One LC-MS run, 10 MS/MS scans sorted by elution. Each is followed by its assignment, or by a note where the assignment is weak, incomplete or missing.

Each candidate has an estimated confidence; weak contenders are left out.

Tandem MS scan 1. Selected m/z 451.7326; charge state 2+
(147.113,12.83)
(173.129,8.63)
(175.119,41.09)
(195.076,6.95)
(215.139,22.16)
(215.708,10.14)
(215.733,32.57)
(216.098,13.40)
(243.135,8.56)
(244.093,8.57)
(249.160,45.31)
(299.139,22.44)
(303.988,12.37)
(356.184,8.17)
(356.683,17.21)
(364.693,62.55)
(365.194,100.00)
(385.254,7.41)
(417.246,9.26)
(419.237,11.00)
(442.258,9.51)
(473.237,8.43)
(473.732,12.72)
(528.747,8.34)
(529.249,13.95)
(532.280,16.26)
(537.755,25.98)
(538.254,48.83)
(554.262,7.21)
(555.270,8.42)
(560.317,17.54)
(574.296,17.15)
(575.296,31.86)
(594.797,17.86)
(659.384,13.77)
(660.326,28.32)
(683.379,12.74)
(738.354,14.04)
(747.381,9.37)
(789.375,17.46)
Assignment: LEQDIER
Certainty: medium
Other candidates: LEQEVER (very low)
The evidence is split between these peptides.
Annotated peaks, taking the likeliest candidate:
(147.113,12.83) = ?
(173.129,8.63) = ?
(175.119,41.09) = y1
(195.076,6.95) = ?
(215.139,22.16) = a2
(215.708,10.14) = ?
(215.733,32.57) = ?
(216.098,13.40) = ?
(243.135,8.56) = b2
(244.093,8.57) = ?
(249.160,45.31) = ?
(299.139,22.44) = ?
(303.988,12.37) = ?
(356.184,8.17) = ?
(356.683,17.21) = ?
(364.693,62.55) = ?
(365.194,100.00) = ?
(385.254,7.41) = ?
(417.246,9.26) = y3
(419.237,11.00) = ?
(442.258,9.51) = ?
(473.237,8.43) = ?
(473.732,12.72) = ?
(528.747,8.34) = ?
(529.249,13.95) = ?
(532.280,16.26) = y4
(537.755,25.98) = ?
(538.254,48.83) = ?
(554.262,7.21) = ?
(555.270,8.42) = ?
(560.317,17.54) = ?
(574.296,17.15) = ?
(575.296,31.86) = ?
(594.797,17.86) = ?
(659.384,13.77) = ?
(660.326,28.32) = y5
(683.379,12.74) = ?
(738.354,14.04) = ?
(747.381,9.37) = ?
(789.375,17.46) = y6

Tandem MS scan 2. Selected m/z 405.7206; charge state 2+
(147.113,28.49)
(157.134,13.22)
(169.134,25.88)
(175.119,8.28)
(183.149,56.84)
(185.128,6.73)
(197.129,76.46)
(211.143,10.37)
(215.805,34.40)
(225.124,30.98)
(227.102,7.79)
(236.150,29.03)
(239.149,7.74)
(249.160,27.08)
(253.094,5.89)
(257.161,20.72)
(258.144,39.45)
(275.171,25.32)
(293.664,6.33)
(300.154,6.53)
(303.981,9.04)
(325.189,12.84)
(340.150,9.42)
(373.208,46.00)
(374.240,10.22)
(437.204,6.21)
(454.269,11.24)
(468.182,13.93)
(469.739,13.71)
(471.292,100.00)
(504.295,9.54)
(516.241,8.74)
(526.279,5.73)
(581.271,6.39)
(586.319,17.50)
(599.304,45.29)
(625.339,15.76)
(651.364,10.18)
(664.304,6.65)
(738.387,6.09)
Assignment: no peptide assigned

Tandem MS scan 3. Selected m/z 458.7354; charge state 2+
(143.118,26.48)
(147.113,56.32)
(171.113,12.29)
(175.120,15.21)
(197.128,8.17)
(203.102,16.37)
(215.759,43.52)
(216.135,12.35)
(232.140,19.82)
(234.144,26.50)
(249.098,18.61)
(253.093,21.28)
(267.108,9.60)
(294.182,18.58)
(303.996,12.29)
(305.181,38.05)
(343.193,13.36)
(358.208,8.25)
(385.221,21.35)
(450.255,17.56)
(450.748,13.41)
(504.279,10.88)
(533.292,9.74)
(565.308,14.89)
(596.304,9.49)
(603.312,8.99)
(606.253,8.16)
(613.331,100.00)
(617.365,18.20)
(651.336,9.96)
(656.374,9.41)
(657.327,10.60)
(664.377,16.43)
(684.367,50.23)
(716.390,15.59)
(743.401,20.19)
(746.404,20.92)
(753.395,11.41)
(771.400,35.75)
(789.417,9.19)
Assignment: no peptide assigned

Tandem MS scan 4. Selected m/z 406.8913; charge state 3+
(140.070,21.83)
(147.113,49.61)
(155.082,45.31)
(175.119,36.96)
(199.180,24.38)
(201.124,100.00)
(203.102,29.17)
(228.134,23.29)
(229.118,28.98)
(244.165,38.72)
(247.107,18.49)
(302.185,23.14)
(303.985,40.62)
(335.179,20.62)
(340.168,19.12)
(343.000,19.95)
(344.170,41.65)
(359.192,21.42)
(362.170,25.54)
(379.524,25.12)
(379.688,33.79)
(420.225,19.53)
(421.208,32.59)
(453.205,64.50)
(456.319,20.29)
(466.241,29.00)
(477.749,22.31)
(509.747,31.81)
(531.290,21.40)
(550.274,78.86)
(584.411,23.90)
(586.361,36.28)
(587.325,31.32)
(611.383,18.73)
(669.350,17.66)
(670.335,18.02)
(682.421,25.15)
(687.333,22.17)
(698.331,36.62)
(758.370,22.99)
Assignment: not identified

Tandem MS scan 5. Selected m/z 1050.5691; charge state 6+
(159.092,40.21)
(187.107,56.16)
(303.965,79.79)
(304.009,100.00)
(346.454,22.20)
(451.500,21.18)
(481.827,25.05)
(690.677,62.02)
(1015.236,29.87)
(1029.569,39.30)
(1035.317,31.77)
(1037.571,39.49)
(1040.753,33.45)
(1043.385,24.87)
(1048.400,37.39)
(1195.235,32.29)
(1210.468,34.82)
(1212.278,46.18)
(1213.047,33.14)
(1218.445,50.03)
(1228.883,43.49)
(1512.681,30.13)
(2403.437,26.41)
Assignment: unassigned

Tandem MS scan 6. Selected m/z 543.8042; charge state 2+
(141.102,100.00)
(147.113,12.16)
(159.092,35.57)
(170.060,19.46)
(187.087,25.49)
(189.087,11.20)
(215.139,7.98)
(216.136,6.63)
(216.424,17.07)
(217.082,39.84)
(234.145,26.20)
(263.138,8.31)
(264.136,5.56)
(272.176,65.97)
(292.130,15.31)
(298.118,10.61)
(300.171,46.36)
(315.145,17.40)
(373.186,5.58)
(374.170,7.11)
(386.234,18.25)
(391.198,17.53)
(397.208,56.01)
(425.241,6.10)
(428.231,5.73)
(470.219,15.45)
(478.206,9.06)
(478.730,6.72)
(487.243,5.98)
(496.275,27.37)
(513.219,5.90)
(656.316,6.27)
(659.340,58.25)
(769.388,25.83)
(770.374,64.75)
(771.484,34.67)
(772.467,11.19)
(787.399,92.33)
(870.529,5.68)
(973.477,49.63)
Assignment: SEVPLVDVTK
Certainty: very low
Annotated peaks:
(141.102,100.00) = ?
(147.113,12.16) = y1
(159.092,35.57) = ?
(170.060,19.46) = ?
(187.087,25.49) = ?
(189.087,11.20) = a2
(215.139,7.98) = ?
(216.136,6.63) = ?
(216.424,17.07) = ?
(217.082,39.84) = b2
(234.145,26.20) = ?
(263.138,8.31) = ?
(264.136,5.56) = ?
(272.176,65.97) = ?
(292.130,15.31) = ?
(298.118,10.61) = ?
(300.171,46.36) = ?
(315.145,17.40) = ?
(373.186,5.58) = ?
(374.170,7.11) = ?
(386.234,18.25) = y7 2+
(391.198,17.53) = ?
(397.208,56.01) = ?
(425.241,6.10) = ?
(428.231,5.73) = ?
(470.219,15.45) = ?
(478.206,9.06) = ?
(478.730,6.72) = ?
(487.243,5.98) = ?
(496.275,27.37) = ?
(513.219,5.90) = ?
(656.316,6.27) = ?
(659.340,58.25) = ?
(769.388,25.83) = ?
(770.374,64.75) = ?
(771.484,34.67) = ?
(772.467,11.19) = ?
(787.399,92.33) = ?
(870.529,5.68) = y8
(973.477,49.63) = ?
Likely also present: IWQYVYSK, charge 2, m/z 543.79; its peaks: 234.145 is y2, 300.171 is b2, 397.208 is y3, 428.231 is b3, 496.275 is y4, 659.340 is y5, 787.399 is y6, 973.477 is y7

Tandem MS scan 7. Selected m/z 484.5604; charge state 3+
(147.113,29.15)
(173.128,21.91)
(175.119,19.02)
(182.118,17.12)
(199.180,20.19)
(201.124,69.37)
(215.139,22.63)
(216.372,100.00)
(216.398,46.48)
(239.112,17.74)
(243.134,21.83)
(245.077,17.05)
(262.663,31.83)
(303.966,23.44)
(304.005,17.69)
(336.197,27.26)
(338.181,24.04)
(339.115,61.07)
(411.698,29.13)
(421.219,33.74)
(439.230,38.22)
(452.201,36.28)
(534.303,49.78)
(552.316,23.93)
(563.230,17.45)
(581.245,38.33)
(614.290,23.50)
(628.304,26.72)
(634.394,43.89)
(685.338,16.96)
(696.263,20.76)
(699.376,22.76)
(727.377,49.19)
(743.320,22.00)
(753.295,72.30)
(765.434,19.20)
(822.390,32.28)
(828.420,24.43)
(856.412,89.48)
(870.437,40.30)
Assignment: no reliable match

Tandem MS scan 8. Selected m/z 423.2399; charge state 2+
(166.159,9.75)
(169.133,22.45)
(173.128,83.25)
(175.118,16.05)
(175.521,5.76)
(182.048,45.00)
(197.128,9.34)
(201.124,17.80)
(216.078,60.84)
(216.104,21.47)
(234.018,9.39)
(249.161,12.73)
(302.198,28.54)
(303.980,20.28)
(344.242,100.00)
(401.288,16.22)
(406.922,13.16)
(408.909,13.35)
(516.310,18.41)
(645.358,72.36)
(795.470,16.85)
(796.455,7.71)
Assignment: SLEDLLR
Certainty: medium
Annotated peaks:
(166.159,9.75) = ?
(169.133,22.45) = ?
(173.128,83.25) = a2
(175.118,16.05) = y1
(175.521,5.76) = ?
(182.048,45.00) = ?
(197.128,9.34) = ?
(201.124,17.80) = b2
(216.078,60.84) = ?
(216.104,21.47) = ?
(234.018,9.39) = ?
(249.161,12.73) = ?
(302.198,28.54) = ?
(303.980,20.28) = ?
(344.242,100.00) = ?
(401.288,16.22) = y3
(406.922,13.16) = ?
(408.909,13.35) = ?
(516.310,18.41) = y4
(645.358,72.36) = y5
(795.470,16.85) = ?
(796.455,7.71) = ?

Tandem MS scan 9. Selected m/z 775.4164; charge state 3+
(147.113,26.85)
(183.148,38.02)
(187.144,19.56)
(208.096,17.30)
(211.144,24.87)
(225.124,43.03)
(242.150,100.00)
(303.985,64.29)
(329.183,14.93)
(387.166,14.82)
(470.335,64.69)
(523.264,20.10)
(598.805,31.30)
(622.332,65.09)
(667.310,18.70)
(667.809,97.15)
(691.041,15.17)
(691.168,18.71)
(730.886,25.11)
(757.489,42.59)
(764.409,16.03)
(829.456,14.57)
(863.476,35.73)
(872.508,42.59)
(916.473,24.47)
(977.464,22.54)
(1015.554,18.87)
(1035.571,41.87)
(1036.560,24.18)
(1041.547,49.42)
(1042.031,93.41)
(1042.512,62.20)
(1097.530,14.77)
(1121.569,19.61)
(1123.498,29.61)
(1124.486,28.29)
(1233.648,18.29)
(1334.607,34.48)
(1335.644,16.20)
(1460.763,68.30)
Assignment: not identified

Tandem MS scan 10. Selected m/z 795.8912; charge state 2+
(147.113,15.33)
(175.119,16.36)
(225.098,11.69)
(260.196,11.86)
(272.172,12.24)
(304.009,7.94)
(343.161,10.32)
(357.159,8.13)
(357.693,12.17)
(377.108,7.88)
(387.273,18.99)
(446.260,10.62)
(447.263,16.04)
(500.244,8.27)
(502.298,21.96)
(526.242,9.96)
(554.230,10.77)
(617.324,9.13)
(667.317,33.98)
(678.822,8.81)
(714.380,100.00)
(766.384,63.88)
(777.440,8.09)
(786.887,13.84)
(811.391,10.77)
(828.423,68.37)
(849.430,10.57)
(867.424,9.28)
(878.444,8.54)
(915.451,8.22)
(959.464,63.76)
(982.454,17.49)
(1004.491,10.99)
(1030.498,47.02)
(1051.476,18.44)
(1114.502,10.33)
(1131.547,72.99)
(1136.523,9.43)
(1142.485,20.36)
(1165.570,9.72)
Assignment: unassigned
Some peaks fit a peptide that may have been co-isolated: SHNSQLVTDC[Carbamidomethyl]ITAMNPDDVLR, charge 3, m/z 796.04; its peaks: 175.119 is y1, 225.098 is b2, 387.273 is y3, 502.298 is y4, 554.230 is b5, 617.324 is y5, 667.317 is b6, 714.380 is y6, 766.384 is b7, 828.423 is y7, 959.464 is y8, 982.454 is b9, 1030.498 is y9, 1131.547 is y10, 1142.485 is b10

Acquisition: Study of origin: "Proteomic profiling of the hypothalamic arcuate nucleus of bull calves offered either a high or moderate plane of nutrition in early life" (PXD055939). Source species: Bos taurus. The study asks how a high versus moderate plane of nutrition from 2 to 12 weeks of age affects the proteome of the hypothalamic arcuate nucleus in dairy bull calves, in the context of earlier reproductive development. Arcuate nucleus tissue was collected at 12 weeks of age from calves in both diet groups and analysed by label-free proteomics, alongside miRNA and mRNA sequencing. Sample details: material: hypothalamic arcuate nucleus. Protease for the digest: trypsin. The spectra come from Q Exactive HF, and fragmentation was by HCD.